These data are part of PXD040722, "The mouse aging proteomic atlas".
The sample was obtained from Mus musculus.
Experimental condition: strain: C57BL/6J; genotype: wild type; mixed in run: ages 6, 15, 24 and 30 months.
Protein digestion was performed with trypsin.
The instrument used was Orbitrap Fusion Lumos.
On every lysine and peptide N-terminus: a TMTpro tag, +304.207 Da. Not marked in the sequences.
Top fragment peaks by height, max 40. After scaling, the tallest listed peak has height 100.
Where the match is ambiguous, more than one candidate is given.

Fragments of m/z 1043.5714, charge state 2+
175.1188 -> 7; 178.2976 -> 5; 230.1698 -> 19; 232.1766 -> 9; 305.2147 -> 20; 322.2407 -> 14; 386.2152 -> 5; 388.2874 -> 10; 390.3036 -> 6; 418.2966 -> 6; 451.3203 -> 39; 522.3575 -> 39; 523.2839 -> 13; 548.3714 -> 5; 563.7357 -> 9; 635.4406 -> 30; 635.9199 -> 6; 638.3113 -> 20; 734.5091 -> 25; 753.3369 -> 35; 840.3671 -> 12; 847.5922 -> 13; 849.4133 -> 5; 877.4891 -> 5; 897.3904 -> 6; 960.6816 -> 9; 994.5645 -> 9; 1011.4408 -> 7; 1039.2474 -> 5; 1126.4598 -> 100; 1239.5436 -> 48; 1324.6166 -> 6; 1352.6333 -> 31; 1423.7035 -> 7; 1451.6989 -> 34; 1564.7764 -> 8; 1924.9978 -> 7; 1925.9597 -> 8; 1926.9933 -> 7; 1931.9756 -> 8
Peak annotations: 451.3203 is y1 +K, 522.3575 is y2 +A, 635.4406 is y3 +L, 734.5091 is y4 +V, 847.5922 is y5 +I, 960.6816 is y6 +I, 523.2839 is b1 +W[+31.9898], 638.3113 is b2 +D, 753.3369 is b3 +D, 840.3671 is b4 +S, 897.3904 is b5 +G, 1011.4408 is b6 +N, 1126.4598 is b7 +D, 1239.5436 is b8 +I, 1352.6333 is b9 +I, 1451.6989 is b10 +V, 1564.7764 is b11 +L, 1423.7035 is a10, 305.2147 is whole tag
Proposed peptides:
* W[+31.9898]DDSGNDIIVLAK - 90%
Monoisotopic mass: 2085.1239 Da; Mass error: +2.1 ppm; Share of listed intensity explained: 75%; Cleavages seen: 12 of 12